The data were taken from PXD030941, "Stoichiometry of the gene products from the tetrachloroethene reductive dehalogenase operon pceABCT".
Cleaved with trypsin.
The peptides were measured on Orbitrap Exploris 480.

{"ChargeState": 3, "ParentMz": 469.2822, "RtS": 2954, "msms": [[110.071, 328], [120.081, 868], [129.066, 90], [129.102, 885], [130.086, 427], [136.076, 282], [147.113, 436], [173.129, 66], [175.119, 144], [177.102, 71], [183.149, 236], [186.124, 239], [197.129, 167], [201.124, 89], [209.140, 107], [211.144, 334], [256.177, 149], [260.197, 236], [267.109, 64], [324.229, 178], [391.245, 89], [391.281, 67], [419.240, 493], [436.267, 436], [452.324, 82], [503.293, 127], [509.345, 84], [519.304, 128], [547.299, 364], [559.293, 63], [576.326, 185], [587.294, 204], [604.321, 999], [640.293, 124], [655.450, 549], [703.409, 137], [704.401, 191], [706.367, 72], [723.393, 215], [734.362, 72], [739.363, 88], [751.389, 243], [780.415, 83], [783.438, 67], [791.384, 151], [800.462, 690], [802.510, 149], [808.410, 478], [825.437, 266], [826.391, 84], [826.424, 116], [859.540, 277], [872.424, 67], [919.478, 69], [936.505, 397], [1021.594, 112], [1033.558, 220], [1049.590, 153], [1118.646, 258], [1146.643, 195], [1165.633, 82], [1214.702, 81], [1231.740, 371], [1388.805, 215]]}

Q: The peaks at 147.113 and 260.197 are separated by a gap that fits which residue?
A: A difference of 113.084 is observed; it matches leucine or isoleucine (L/I), residue mass 113.084.

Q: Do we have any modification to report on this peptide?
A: No, none to report.

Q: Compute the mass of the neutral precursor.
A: Result 1404.825 Da; calc: (m/z − 1.00728) × 3.

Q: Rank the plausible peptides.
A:
1. RVYQGFGKPLLK: confident

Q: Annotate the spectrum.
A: [(120.081, "b2-NH3 2+"), (129.102, "y1-H2O"), (130.086, "y1-NH3"), (136.076, "Y immonium"), (147.113, "y1"), (183.149, "int(PL-CO)"), (186.124, "int(GK)"), (211.144, "int(PL)"), (256.177, "b2"), (260.197, "y2"), (324.229, "int(PLL)"), (391.245, "a3"), (419.240, "b3"), (452.324, "y4-H2O"), (519.304, "a4"), (547.299, "b4"), (576.326, "a5"), (587.294, "b5-NH3"), (604.321, "b5"), (655.450, "y6"), (723.393, "a6"), (734.362, "b6-NH3"), (751.389, "b6"), (780.415, "a7"), (791.384, "b7-NH3"), (808.410, "b7"), (859.540, "y8"), (919.478, "b8-NH3"), (936.505, "b8"), (1033.558, "b9"), (1118.646, "a10"), (1146.643, "b10")]

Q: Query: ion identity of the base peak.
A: m/z 604.321 is identified as b5, representing the first 5 residues (RVYQG), charge 1+.

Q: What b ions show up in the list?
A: b2, b3, b4, b5, b6, b7, b8, b9 and b10.

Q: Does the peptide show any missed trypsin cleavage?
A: Missed after R1; count 1.